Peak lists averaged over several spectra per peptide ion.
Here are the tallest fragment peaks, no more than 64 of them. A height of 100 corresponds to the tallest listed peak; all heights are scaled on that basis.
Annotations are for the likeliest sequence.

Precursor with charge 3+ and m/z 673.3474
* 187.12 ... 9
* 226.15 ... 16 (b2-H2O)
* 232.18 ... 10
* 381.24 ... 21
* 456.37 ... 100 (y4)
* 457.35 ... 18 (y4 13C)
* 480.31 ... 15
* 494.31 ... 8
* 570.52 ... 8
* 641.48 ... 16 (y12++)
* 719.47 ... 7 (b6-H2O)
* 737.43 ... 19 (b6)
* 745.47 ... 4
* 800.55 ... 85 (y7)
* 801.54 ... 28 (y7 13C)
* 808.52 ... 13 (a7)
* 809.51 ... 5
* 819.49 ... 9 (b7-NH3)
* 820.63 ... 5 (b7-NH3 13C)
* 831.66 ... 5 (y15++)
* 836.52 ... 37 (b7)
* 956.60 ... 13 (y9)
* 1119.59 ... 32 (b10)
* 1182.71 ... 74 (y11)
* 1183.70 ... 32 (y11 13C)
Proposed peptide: NELWGHVPEGVC(+57.02)ALPALR
Estimated confidence: 90%
Modified residues: carbamidomethylation on C12; Molecular formula: C90H140N26O25S; Calculated monoisotopic mass: 2017.0204 Da; Backbone bonds with an ion: 7 of 17

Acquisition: Species sampled: Zea mays. Fragmented by HCD. Fragment masses are of low resolution, good to about 0.5 m/z.